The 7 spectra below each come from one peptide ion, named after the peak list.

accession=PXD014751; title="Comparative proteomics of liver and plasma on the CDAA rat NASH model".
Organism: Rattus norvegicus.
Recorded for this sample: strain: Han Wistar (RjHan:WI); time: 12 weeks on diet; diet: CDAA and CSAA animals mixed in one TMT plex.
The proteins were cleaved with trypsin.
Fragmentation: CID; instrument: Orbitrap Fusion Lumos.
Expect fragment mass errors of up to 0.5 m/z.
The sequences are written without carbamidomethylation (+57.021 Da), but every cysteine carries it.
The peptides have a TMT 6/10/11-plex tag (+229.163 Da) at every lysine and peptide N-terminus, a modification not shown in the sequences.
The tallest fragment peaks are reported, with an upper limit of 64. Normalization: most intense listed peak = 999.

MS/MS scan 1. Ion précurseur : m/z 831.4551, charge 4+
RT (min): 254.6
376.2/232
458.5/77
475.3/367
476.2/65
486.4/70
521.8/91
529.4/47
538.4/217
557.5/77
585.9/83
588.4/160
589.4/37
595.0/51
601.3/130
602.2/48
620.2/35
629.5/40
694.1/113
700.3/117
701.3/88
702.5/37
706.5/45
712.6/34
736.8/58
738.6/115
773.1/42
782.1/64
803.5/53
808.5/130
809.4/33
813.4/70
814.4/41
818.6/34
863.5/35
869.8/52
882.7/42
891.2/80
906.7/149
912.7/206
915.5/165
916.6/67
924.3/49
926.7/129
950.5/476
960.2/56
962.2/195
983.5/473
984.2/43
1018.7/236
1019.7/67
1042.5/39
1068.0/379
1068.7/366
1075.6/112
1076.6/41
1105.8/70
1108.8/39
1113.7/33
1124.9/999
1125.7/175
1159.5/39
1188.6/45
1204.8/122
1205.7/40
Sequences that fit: {"LSDLQNAAAGSFASAFAALVLCPTELVK": "confident, 99%"}
Precursor error: -4.1 ppm | Explained intensity: 52% | Bonds covered: 13 of 27
Peak annotations: {"b21^2": 1124.9, "b20^2": 1068.0, "y2": 475.3, "b19^2": 1018.7, "y1": 376.2, "y7^2": 538.4, "b18^2": 962.2, "y6": 915.5, "y3": 588.4, "b15-H2O^2": 808.5, "b17^2": 926.7, "b22^2": 1204.8, "y4-NH3": 700.3, "y7": 1075.6, "b10^2 or y8-H2O^2": 585.9, "y19^2": 1105.8, "y6 13C": 916.6, "y2 13C": 476.2, "y16^2": 960.2, "y8": 1188.6, "y7 13C": 1076.6, "b8": 1042.5, "y3 13C": 589.4, "y5": 818.6, "b9": 1113.7}

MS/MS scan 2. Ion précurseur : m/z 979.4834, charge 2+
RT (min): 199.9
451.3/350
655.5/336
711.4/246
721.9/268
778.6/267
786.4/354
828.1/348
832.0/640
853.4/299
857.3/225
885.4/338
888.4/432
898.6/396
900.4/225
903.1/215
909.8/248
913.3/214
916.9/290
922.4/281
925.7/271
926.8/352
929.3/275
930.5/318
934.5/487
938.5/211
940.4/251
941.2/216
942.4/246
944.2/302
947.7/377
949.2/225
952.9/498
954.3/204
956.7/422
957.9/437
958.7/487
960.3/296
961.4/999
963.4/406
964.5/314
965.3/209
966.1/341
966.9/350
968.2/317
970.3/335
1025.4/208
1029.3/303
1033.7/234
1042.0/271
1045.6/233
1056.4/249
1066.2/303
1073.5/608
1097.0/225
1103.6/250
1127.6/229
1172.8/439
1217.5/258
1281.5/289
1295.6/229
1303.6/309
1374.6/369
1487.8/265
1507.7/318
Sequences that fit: {"LQLAMVCYSPDFER": "confident, 99%"}
Precursor error: -6.0 ppm | Explained intensity: 24% | Bonds covered: 8 of 13
Peak annotations: {"y8": 1073.5, "y9": 1172.8, "y11": 1374.6, "b5": 786.4, "y3": 451.3, "b6": 885.4, "b4": 655.5, "precursor-H2O^2": 970.3, "b11": 1507.7, "y10": 1303.6, "y12": 1487.8, "y8-NH3": 1056.4, "b7": 1045.6, "b9": 1295.6, "y7": 913.3}

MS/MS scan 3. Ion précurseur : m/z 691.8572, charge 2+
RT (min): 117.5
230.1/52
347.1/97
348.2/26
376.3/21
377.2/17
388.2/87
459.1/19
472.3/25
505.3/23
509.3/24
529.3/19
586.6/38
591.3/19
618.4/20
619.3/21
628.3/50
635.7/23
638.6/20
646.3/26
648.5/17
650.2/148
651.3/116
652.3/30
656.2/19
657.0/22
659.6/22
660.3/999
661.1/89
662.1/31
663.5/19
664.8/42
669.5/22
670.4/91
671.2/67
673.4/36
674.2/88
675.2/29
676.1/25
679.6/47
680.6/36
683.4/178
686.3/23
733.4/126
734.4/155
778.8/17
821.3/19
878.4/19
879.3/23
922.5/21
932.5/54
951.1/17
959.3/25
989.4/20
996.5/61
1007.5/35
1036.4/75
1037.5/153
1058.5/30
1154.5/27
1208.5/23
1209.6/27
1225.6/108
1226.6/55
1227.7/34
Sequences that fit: {"FQLDSTDTAR": "probable, 90%"}
Precursor error: -3.0 ppm | Explained intensity: 12% | Bonds covered: 4 of 9
Peak annotations: {"y6": 650.2, "b4": 733.4, "y3": 347.1, "b7": 1036.4, "b9": 1208.5, "b2": 505.3}

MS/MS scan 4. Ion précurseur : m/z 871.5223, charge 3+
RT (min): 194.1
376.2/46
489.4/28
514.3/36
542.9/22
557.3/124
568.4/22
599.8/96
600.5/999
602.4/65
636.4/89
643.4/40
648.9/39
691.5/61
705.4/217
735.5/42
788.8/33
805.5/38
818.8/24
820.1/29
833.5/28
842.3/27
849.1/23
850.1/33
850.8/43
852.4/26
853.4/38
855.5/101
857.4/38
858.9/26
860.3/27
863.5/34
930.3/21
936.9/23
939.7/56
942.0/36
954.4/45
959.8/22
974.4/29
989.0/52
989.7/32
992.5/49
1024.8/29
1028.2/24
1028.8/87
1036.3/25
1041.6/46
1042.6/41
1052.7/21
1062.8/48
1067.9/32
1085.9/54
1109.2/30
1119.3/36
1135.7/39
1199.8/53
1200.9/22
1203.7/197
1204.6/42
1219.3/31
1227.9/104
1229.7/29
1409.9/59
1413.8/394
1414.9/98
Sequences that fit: {"LVDIKGDPIPNEQVFIK": "confident, 99%"}
Precursor error: -4.1 ppm | Explained intensity: 68% | Bonds covered: 13 of 16
Peak annotations: {"b7^2": 600.5, "y10": 1413.8, "b9^2": 705.4, "y8": 1203.7, "b3": 557.3, "y10 13C": 1414.9, "y3": 636.4, "y14^2": 1028.8, "y8^2": 602.4, "b9": 1409.9, "b13^2": 939.7, "b7": 1199.8, "b14^2": 989.0, "y6": 992.5, "b15^2": 1062.8, "y1": 376.2, "y4": 735.5, "y8 13C": 1204.6, "b8^2": 648.9, "y16^2": 1135.7, "b5^2": 514.3, "b16^2": 1119.3, "y5": 863.5, "y2": 489.4, "b7 13C": 1200.9, "b6^2": 542.9}

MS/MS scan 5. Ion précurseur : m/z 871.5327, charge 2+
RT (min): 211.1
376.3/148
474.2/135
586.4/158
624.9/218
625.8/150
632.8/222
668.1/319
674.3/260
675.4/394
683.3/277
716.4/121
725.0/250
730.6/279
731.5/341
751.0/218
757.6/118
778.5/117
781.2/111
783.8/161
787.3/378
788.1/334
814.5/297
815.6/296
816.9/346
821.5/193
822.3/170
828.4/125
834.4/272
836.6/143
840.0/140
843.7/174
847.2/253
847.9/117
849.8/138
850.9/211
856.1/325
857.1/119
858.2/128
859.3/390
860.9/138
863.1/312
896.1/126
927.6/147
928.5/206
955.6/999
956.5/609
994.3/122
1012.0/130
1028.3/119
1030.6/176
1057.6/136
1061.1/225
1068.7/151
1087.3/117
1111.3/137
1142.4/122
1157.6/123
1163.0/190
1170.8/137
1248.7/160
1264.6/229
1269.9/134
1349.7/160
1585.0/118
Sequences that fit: {"MIVIELGGNPLK": "probable, 90%"}
Precursor error: -4.0 ppm | Explained intensity: 12% | Bonds covered: 6 of 11
Peak annotations: {"y6": 814.5, "y4-NH3": 683.3, "b6": 928.5, "b11-NH3": 1349.7, "y3": 586.4, "y1": 376.3, "y7": 927.6, "b2": 474.2, "y5": 757.6}

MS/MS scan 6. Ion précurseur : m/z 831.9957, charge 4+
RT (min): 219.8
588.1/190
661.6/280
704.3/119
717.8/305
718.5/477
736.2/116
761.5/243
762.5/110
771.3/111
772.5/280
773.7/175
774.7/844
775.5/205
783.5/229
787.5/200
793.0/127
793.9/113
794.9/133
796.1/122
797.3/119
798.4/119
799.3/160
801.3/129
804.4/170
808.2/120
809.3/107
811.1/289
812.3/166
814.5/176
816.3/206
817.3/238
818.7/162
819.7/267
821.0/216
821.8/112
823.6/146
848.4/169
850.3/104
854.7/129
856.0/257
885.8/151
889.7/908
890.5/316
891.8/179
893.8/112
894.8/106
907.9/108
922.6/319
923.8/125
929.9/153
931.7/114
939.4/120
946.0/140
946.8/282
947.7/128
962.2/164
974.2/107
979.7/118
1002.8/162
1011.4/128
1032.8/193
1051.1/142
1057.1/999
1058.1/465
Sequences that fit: {"NVNIFKFIIPNVVKYSPQCK": "confident, 99%"}
Precursor error: -2.0 ppm | Explained intensity: 21% | Bonds covered: 5 of 19
Peak annotations: {"y11^2": 889.7, "b9^2": 774.7, "y14^3 or b8^2": 717.8, "y4": 761.5, "y5": 848.4, "y13^2": 1002.8, "y6": 1011.4, "y4 13C": 762.5}

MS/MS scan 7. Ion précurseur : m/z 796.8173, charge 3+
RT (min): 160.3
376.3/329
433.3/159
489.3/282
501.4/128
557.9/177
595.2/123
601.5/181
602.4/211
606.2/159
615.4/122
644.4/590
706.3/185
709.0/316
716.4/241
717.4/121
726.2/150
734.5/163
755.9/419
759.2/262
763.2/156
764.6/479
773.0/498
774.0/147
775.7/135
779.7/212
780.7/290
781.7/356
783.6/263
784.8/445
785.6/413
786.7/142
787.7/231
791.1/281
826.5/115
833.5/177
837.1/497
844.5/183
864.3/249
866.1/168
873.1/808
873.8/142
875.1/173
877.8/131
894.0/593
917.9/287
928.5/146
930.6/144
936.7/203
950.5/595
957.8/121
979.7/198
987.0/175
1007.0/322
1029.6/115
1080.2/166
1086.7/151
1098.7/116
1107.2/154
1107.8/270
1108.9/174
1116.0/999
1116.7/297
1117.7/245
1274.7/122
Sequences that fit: {"SVLDKLSTNQQNILK": "confident, 99%"}
Precursor error: -2.3 ppm | Explained intensity: 43% | Bonds covered: 12 of 14
Peak annotations: {"y11^2": 873.1, "b13^2": 950.5, "b12^2": 894.0, "b4": 644.4, "b10^2": 773.0, "b11^2": 837.1, "y1": 376.3, "b14^2": 1007.0, "b9^2": 709.0, "y2": 489.3, "precursor-H2O^3": 791.1, "y4": 716.4, "y3": 602.4, "y5": 844.5, "b7^2": 601.5, "b6^2": 557.9, "y13^2": 987.0, "y7": 1086.7, "y12^2": 930.6, "a3 or b5^2": 501.4, "y9": 1274.7, "y4 13C": 717.4, "y5-H2O": 826.5}